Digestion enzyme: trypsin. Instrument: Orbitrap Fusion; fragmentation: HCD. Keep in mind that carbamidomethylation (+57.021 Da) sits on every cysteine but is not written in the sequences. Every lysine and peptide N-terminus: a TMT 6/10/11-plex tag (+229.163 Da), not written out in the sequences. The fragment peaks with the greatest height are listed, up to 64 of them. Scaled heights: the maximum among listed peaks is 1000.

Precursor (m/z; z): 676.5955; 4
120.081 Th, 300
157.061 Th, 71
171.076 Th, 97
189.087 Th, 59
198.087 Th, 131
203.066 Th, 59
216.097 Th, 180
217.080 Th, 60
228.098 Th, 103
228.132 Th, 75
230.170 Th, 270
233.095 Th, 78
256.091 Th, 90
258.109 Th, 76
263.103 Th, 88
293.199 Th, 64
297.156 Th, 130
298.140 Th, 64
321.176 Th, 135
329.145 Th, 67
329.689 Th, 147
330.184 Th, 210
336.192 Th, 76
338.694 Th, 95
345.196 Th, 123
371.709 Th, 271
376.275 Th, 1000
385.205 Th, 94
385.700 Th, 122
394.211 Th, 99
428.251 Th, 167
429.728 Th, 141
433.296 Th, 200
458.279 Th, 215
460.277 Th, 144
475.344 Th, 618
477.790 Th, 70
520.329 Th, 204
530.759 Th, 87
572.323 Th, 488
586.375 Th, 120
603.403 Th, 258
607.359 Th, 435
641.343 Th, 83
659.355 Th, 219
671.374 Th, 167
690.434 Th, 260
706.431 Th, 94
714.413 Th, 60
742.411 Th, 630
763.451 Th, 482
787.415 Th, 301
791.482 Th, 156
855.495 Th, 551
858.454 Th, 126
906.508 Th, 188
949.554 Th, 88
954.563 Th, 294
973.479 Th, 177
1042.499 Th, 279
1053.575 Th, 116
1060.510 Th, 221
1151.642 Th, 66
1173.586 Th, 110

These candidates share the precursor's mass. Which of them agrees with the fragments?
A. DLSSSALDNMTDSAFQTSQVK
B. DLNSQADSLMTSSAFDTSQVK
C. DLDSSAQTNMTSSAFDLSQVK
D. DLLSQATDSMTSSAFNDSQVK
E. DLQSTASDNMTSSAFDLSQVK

Final answer: B, DLNSQADSLMTSSAFDTSQVK. Number of matched b and y ions: 8 for A, 16 for B, 6 for C, 6 for D and 6 for E.

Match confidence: 0.99
Identified fragments:
120.081 immonium F
171.076 internal TS-H2O
189.087 internal TS
198.087 internal SQ-H2O
203.066 internal DS
216.097 internal SQ
217.080 internal DT
230.170 cleaved tag
233.095 internal MT
263.103 internal FD
345.196 b1
376.275 y1
458.279 b2
475.344 y2
572.323 b3
586.375 y3-NH3
603.403 y3
641.343 b4-H2O
659.355 b4
690.434 y4
787.415 b5
791.482 y5
858.454 b6
906.508 y6
973.479 b7
1042.499 b8-H2O
1053.575 y7
1060.510 b8
1173.586 b9